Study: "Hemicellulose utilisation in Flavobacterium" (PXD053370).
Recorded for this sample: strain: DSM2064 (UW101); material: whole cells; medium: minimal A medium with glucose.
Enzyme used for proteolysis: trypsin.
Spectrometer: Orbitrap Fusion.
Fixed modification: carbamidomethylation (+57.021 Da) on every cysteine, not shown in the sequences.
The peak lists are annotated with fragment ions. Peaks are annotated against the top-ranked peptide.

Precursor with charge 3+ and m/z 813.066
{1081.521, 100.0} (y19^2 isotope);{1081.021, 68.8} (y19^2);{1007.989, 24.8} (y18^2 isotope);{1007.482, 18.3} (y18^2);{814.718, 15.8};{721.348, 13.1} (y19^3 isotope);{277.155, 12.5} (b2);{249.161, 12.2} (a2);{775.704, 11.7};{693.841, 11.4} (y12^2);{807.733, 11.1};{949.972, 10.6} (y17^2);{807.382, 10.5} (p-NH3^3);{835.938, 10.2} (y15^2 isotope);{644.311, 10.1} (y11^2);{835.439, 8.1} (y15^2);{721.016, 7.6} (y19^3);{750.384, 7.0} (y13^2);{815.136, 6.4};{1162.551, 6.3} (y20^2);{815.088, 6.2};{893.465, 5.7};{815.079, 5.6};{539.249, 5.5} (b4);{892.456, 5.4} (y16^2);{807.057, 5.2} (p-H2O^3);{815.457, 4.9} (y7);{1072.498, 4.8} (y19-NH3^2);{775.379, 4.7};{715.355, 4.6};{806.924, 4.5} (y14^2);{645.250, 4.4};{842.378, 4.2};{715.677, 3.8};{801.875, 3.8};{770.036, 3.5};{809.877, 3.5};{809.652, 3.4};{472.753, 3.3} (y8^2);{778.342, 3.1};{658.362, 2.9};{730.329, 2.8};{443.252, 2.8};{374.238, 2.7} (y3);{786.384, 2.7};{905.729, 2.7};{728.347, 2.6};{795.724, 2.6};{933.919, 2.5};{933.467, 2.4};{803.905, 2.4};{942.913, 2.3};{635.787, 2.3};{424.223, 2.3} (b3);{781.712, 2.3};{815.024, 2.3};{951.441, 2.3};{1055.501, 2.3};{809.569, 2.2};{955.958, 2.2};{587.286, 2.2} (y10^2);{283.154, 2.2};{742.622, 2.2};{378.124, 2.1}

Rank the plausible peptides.
  LYFDDNGLIVNNDEPTKDNLK: 99%